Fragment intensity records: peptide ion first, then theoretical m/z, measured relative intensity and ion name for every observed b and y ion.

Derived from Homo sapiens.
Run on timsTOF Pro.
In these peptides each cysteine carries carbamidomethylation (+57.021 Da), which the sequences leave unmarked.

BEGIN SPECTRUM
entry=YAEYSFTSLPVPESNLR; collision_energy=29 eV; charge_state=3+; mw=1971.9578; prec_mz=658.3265
ProductMz & height & assignment \\
235.108 & 0.230 & b2 \\
358.190 & 0.592 & y6²⁺ \\
364.150 & 0.253 & b3 \\
402.246 & 0.158 & y3 \\
456.251 & 0.480 & y8²⁺ \\
489.278 & 0.217 & y4 \\
527.214 & 0.207 & b4 \\
614.246 & 0.201 & b5 \\
618.321 & 0.299 & y5 \\
715.373 & 1.000 & y6 \\
814.442 & 0.062 & y7 \\
911.495 & 0.411 & y8 \\
1062.478 & 0.151 & b9 \\
1111.611 & 0.102 & y10 \\
END SPECTRUM

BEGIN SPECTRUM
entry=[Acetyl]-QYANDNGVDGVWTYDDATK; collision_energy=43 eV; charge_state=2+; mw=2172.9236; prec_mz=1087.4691
ProductMz & height & assignment \\
319.198 & 0.277 & y3 \\
334.140 & 0.361 & b2 \\
434.225 & 1.000 & y4 \\
549.251 & 0.218 & y5 \\
712.315 & 0.431 & y6 \\
748.290 & 0.346 & b6 \\
813.362 & 0.287 & y7 \\
904.380 & 0.658 & b8 \\
999.442 & 0.436 & y8 \\
1076.428 & 0.505 & b10 \\
1098.510 & 0.446 & y9 \\
END SPECTRUM

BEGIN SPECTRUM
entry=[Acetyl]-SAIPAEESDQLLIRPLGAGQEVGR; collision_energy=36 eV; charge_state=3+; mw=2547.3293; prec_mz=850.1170
ProductMz & height & assignment \\
314.171 & 0.591 & b3 \\
482.261 & 0.201 & b5 \\
570.318 & 0.450 & y11²⁺ \\
611.304 & 0.235 & b6 \\
626.860 & 0.470 & y12²⁺ \\
645.331 & 0.423 & y6 \\
683.402 & 0.751 & y13²⁺ \\
739.944 & 0.805 & y14²⁺ \\
740.346 & 0.228 & b7 \\
783.412 & 0.785 & b14²⁺ \\
803.973 & 0.651 & y15²⁺ \\
827.378 & 0.221 & b8 \\
905.003 & 0.705 & y17²⁺ \\
969.524 & 0.751 & y18²⁺ \\
983.527 & 0.181 & y10 \\
1034.045 & 0.631 & y19²⁺ \\
1109.571 & 0.235 & b21²⁺ \\
1118.090 & 1.000 & y21²⁺ \\
1159.105 & 0.584 & b22²⁺ \\
1174.632 & 0.195 & y22²⁺ \\
END SPECTRUM

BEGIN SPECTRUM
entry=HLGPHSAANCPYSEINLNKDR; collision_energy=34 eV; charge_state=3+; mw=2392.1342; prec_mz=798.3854
ProductMz & height & assignment \\
290.146 & 0.596 & y2 \\
315.161 & 0.816 & b6²⁺ \\
350.680 & 0.514 & b7²⁺ \\
418.241 & 0.330 & y3 \\
443.220 & 0.917 & b9²⁺ \\
523.235 & 0.771 & b10²⁺ \\
532.284 & 0.486 & y4 \\
674.846 & 0.890 & y11²⁺ \\
696.809 & 0.826 & b13²⁺ \\
754.862 & 0.771 & y12²⁺ \\
759.411 & 0.349 & y6 \\
761.331 & 0.899 & b14²⁺ \\
817.873 & 1.000 & b15²⁺ \\
872.495 & 0.514 & y7 \\
885.433 & 0.624 & b9 \\
1001.537 & 0.385 & y8 \\
1043.492 & 0.174 & y18²⁺ \\
1045.463 & 0.917 & b10 \\
1072.003 & 0.798 & y19²⁺ \\
1088.569 & 0.670 & y9 \\
1348.686 & 0.312 & y11 \\
END SPECTRUM

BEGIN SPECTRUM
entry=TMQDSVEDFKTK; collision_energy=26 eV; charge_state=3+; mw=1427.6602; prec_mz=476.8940
ProductMz & height & assignment \\
376.255 & 0.466 & y3 \\
384.200 & 0.454 & y6²⁺ \\
523.324 & 1.000 & y4 \\
534.764 & 0.374 & y9²⁺ \\
563.213 & 0.245 & b5 \\
638.351 & 0.963 & y5 \\
664.314 & 0.730 & y11²⁺ \\
767.393 & 0.448 & y6 \\
866.462 & 0.399 & y7 \\
953.494 & 0.362 & y8 \\
1068.521 & 0.233 & y9 \\
END SPECTRUM

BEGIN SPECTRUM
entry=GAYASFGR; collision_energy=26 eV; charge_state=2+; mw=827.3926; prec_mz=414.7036
ProductMz & height & assignment \\
292.129 & 0.256 & b3 \\
363.166 & 0.228 & b4 \\
379.209 & 0.187 & y3 \\
466.241 & 0.571 & y4 \\
537.278 & 1.000 & y5 \\
700.341 & 0.485 & y6 \\
771.378 & 0.114 & y7 \\
END SPECTRUM

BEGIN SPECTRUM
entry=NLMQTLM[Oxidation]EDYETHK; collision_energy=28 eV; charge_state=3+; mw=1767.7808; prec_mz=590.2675
ProductMz & height & assignment \\
359.175 & 0.387 & b3 \\
461.201 & 0.549 & y7²⁺ \\
514.262 & 0.444 & y4 \\
591.261 & 0.669 & y9²⁺ \\
641.785 & 1.000 & y10²⁺ \\
677.325 & 0.387 & y5 \\
701.365 & 0.380 & b6 \\
705.814 & 0.570 & y11²⁺ \\
771.334 & 0.732 & y12²⁺ \\
792.352 & 0.401 & y6 \\
921.395 & 0.282 & y7 \\
1068.430 & 0.303 & y8 \\
1181.514 & 0.155 & y9 \\
1282.562 & 0.260 & y10 \\
END SPECTRUM

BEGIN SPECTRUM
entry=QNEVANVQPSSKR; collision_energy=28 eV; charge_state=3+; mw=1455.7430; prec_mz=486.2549
ProductMz & height & assignment \\
287.669 & 0.240 & y5²⁺ \\
303.214 & 0.058 & y2 \\
372.151 & 0.036 & b3 \\
471.220 & 0.144 & b4 \\
477.278 & 0.251 & y4 \\
493.773 & 0.345 & y9²⁺ \\
542.257 & 0.177 & b5 \\
543.307 & 0.243 & y10²⁺ \\
574.331 & 1.000 & y5 \\
656.300 & 0.221 & b6 \\
702.389 & 0.196 & y6 \\
801.458 & 0.075 & y7 \\
986.538 & 0.116 & y9 \\
END SPECTRUM

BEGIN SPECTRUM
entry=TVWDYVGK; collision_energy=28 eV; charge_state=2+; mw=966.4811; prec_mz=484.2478
ProductMz & height & assignment \\
201.123 & 0.248 & b2 \\
303.203 & 0.376 & y3 \\
466.266 & 0.385 & y4 \\
581.293 & 0.472 & y5 \\
767.372 & 1.000 & y6 \\
866.441 & 0.151 & y7 \\
END SPECTRUM

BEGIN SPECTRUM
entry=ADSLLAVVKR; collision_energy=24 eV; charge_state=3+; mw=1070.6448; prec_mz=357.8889
ProductMz & height & assignment \\
387.187 & 1.000 & b4 \\
402.282 & 0.530 & y3 \\
500.271 & 0.576 & b5 \\
501.351 & 0.492 & y4 \\
572.388 & 0.545 & y5 \\
685.472 & 0.553 & y6 \\
END SPECTRUM